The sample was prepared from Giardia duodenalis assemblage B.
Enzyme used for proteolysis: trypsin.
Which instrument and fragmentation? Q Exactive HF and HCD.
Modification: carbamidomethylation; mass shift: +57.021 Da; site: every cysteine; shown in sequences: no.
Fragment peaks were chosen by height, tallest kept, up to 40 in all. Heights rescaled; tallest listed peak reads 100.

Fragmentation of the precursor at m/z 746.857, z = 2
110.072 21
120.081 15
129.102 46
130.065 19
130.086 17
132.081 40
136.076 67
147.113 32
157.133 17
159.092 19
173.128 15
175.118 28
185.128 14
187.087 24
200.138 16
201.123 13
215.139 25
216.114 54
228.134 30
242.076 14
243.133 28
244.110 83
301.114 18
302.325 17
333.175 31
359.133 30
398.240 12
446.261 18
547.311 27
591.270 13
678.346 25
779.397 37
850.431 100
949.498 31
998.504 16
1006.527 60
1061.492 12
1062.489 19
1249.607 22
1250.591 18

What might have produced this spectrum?
GWDQGVATMTLGEK
Probability: 99%

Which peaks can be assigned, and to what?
{"y8": 850.431, "b2": 244.110, "y10": 1006.527, "a2": 216.114, "y1-H2O": 129.102, "y7": 779.397, "y1": 147.113, "y9": 949.498, "y3": 333.175, "internal-GVA": 228.134, "b3": 359.133, "y5": 547.311, "internal-TL": 215.139, "y6": 678.346, "y12": 1249.607, "immonium W": 159.092, "internal-DQG": 301.114, "y4": 446.261, "y1-NH3": 130.086}

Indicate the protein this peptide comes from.
peptidylprolyl isomerase (QR46_2388, A0A132NU45), residues 61 to 74.